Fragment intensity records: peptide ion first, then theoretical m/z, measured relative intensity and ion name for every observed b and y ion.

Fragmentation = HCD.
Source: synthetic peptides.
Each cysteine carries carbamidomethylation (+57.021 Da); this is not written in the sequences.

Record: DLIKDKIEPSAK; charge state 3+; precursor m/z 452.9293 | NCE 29
(147.113 640) "y1+"
(201.621 60) "y4++"
(218.150 120) "y2+"
(229.118 330) "b2+"
(305.182 70) "y3+"
(322.684 40) "y6++"
(342.202 40) "b3+"
(357.213 100) "b6++"
(386.732 50) "y7++"
(402.235 640) "y4+"
(413.755 100) "b7++"
(444.245 210) "y8++"
(478.277 150) "b8++"
(508.293 650) "y9++"
(531.277 190) "y5+"
(564.835 1000) "y10++"
(570.319 40) "b10++"
(585.324 100) "b5+"
(605.838 110) "b11++"
(621.377 140) "y11++"
(644.361 150) "y6+"
(713.419 120) "b6+"
(887.483 200) "y8+"

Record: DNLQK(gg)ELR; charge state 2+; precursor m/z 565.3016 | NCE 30
(175.119 260) "y1+"
(230.077 1000) "b2+"
(288.203 330) "y2+"
(343.161 230) "b3+"
(394.225 50) "y5++"
(417.246 370) "y3+"
(450.767 330) "y6++"
(471.220 40) "b4+"
(507.788 70) "y7++"
(659.383 640) "y4+"
(787.442 640) "y5+"
(842.400 10) "b6+"
(900.526 260) "y6+"

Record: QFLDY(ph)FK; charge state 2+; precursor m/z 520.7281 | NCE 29
(147.113 90) "y1+"
(276.134 70) "b2+"
(294.181 160) "y2+"
(383.165 250) "y5++"
(389.218 30) "b3+"
(537.211 390) "y3+"
(652.238 1000) "y4+"
(765.322 750) "y5+"
(894.343 30) "b6+"
(912.390 110) "y6+"

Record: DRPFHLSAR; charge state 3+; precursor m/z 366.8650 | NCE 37
(175.119 860) "y1+"
(246.156 140) "y2+"
(272.135 360) "b2+"
(292.169 120) "y5++"
(327.161 60) "b5++"
(333.188 910) "y3+"
(369.188 100) "b3+"
(446.272 1000) "y4+"
(516.257 640) "b4+"
(583.331 110) "y5+"
(653.315 140) "b5+"
(730.399 20) "y6+"

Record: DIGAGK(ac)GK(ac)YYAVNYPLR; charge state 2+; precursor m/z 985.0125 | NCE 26
(175.119 80) "y1+"
(229.118 30) "b2+"
(286.140 210) "b3+"
(357.177 80) "b4+"
(385.256 500) "y3+"
(414.198 20) "b5+"
(548.319 200) "y4+"
(584.304 240) "b6+"
(641.325 70) "b7+"
(662.362 450) "y5+"
(761.430 240) "y6+"
(778.417 80) "y12++"
(806.928 160) "y13++"
(811.431 140) "b8+"
(832.468 370) "y7+"
(842.446 90) "y14++"
(870.957 400) "y15++"
(974.494 100) "b9+"
(995.531 530) "y8+"
(1137.557 120) "b10+"
(1158.594 730) "y9+"
(1208.595 80) "b11+"
(1307.663 40) "b12+"
(1328.700 190) "y10+"
(1385.721 1000) "y11+"
(1555.827 80) "y12+"
(1584.769 40) "b14+"
(1612.848 180) "y13+"

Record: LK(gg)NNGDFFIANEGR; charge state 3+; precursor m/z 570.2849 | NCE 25
(232.140 50) "y2+"
(273.635 20) "y5++"
(330.177 80) "y6++"
(356.229 20) "b2+"
(361.183 40) "y3+"
(378.685 60) "b6++"
(403.711 50) "y7++"
(452.220 60) "b7++"
(470.272 20) "b3+"
(475.226 280) "y4+"
(477.246 20) "y8++"
(525.754 80) "b8++"
(546.263 1000) "y5+"
(582.296 20) "b9++"
(584.315 10) "b4+"
(641.337 20) "b5+"
(659.347 610) "y6+"
(756.363 220) "b6+"
(806.416 200) "y7+"
(903.432 340) "b7+"
(953.484 40) "y8+"
(1050.500 270) "b8+"
(1163.584 10) "b9+"

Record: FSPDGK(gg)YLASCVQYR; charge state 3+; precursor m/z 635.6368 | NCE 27
(175.119 120) "y1+"
(235.108 520) "b2+"
(283.158 20) "y4++"
(338.182 190) "y2+"
(363.174 110) "y5++"
(373.677 20) "b6++"
(406.690 150) "y6++"
(442.208 60) "y7++"
(466.241 480) "y3+"
(498.750 30) "y8++"
(511.751 10) "b8++"
(565.309 520) "y4+"
(701.351 30) "y10++"
(725.340 460) "y5+"
(729.862 70) "y11++"
(746.347 100) "b6+"
(787.375 40) "y12++"
(812.372 1000) "y6+"
(835.901 690) "y13++"
(879.417 70) "y14++"
(883.409 860) "y7+"
(909.410 70) "b7+"
(996.493 240) "y8+"
(1022.494 40) "b8+"
(1093.531 30) "b9+"
(1159.556 180) "y9+"

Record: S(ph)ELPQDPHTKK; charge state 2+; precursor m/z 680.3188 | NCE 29
(147.113 60) "y1+"
(275.208 50) "y2+"
(297.048 210) "b2+"
(376.255 60) "y3+"
(410.132 220) "b3+"
(475.756 880) "y8++"
(532.298 280) "y9++"
(596.820 30) "y10++"
(610.367 580) "y5+"
(725.394 90) "y6+"
(750.271 40) "b6+"
(853.453 40) "y7+"
(950.505 1000) "y8+"
(1063.589 20) "y9+"